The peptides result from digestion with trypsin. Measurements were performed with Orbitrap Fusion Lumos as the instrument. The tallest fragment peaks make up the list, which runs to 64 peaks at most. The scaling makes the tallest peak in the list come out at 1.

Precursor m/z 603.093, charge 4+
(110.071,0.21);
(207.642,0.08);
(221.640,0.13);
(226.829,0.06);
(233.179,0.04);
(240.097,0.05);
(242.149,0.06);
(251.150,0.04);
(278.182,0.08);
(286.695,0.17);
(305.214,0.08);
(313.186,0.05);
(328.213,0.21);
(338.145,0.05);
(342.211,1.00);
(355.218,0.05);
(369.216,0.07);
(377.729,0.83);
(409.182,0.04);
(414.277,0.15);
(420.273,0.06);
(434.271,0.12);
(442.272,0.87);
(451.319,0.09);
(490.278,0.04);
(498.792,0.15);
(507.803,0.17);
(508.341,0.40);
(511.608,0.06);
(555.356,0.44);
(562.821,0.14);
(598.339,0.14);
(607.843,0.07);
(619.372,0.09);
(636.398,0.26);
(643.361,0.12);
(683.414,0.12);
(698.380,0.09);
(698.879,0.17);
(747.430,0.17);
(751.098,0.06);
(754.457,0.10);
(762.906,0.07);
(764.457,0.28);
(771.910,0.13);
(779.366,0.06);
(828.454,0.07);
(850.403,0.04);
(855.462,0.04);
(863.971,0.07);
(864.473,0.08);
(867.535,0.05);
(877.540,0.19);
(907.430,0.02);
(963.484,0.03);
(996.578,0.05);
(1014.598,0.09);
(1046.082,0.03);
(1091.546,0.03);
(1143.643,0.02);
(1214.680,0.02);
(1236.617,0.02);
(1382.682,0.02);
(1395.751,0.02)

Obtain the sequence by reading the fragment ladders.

With a charge of 4+, the precursor at m/z 603.093 amounts to 2408.343 Da as a neutral molecule.

y ions read from the C-terminal end; the starting point is water plus a proton (19.018):
y1 451.319: +432.301 = K(+304.21)
y2 508.341: +57.022 = G
y3 636.398: +128.057 = Q
y4 764.457: +128.059 = Q
y5 877.540: +113.083 = L/I
y6 1014.598: +137.058 = H
y7 1143.643: +129.045 = E
y8 1214.680: +71.037 = A
The gap from the last y ion to the whole peptide (MH+) is 1194.67, which corresponds to an unread stretch

Beginning at a proton (1.007), read the b ions from the N-terminus:
b1 442.272: +441.265 = H with the terminal +304.21
b2 555.356: +113.084 = L/I
b3 683.414: +128.058 = Q
b4 754.457: +71.043 = A
b5 867.535: +113.078 = L/I
b6 996.578: +129.043 = E
b? 1395.751: +399.173 = an unread stretch

The complement of y 1214.680 lies 199.10 from b 996.578: possibly A + Q (order not shown)

What the steps support is (+304.21)-HLQALE[199.10]AEHLQQGK(+304.21); they leave the rest open. Any L could be I.

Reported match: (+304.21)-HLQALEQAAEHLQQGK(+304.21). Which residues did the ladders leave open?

199.10 = QA (calculated 199.096)
Calculated mass 2408.342 Da; observed 2408.343 Da.

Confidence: 0.99
Peak annotations: 451.319 -> y1 | 508.341 -> y2 | 636.398 -> y3 | 764.457 -> y4 | 877.540 -> y5 | 1014.598 -> y6 | 507.803 -> y6(2+) | 1143.643 -> y7 | 1214.680 -> y8 | 607.843 -> y8(2+) | 643.361 -> y9(2+) | 771.910 -> y11(2+) | 828.454 -> y12(2+) | 863.971 -> y13(2+) | 442.272 -> b1 | 221.640 -> b1(2+) | 555.356 -> b2 | 278.182 -> b2(2+) | 683.414 -> b3 | 342.211 -> b3(2+) | 754.457 -> b4 | 377.729 -> b4(2+) | 867.535 -> b5 | 434.271 -> b5(2+) | 996.578 -> b6 | 498.792 -> b6(2+) | 562.821 -> b7(2+) | 598.339 -> b8(2+) | 1395.751 -> b10 | 698.380 -> b10(2+) | 511.608 -> b11(3+) | 619.372 -> y3-NH3 | 747.430 -> y4-NH3 | 698.879 -> y10-NH3(2+) | 762.906 -> y11-H2O(2+) | 855.462 -> y13-NH3(2+) | 369.216 -> b4-NH3(2+) | 490.278 -> b6-NH3(2+) | 414.277 -> a1 | 242.149 -> internal LQ | 251.150 -> internal HL | 313.186 -> internal LQA | 338.145 -> internal AEH | 409.182 -> internal AAEH | 110.071 -> Imm-H | 305.214 -> cleaved tag | 864.473 -> y13(2+) M+1